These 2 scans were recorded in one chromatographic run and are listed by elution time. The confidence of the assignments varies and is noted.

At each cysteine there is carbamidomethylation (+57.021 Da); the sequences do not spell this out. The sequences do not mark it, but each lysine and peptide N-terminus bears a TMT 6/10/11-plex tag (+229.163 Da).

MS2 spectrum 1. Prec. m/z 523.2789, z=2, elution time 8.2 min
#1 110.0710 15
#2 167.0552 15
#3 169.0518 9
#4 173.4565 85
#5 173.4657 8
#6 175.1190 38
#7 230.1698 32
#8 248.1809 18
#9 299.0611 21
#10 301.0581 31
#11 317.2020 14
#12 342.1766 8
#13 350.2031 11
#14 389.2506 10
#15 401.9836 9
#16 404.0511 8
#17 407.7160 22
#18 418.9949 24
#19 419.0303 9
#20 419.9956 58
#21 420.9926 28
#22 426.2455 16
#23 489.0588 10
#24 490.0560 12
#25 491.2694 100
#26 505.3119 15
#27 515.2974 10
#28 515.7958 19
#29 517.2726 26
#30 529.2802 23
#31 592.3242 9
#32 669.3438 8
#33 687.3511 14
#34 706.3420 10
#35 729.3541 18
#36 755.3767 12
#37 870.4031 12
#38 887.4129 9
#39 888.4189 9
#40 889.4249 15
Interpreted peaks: y1 = 175.1190, y5 = 517.2726, y7 = 729.3541, b1 = 317.2020, b3 = 529.2802, b5 = 687.3511, y3-NH3 = 342.1766, b5-H2O = 669.3438, whole tag = 230.1698
Matches:
1) SPDASPSR 65%

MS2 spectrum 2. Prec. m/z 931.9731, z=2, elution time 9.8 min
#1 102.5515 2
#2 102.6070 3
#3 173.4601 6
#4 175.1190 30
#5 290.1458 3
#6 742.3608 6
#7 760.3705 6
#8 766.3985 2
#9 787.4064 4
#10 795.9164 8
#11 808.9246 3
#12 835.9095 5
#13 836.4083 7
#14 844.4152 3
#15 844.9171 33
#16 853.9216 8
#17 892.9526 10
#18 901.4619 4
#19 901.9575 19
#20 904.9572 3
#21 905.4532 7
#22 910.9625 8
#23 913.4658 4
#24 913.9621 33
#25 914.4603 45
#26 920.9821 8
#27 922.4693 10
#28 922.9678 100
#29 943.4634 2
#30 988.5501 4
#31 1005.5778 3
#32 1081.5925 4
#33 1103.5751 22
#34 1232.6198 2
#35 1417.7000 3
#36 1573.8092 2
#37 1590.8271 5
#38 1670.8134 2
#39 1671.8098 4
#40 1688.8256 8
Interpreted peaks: -
Matches: unassigned

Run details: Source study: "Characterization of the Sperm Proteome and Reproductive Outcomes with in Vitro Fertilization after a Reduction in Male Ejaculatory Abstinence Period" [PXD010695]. Sample origin: Homo sapiens. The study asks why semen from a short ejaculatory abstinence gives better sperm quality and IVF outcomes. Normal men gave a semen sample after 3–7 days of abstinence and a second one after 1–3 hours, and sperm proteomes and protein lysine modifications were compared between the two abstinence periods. Recorded for this sample: material: sperm from semen; clinical group: normal. Digestion of the proteins employed trypsin. Fragment spectra were generated by HCD and measured on Orbitrap Fusion.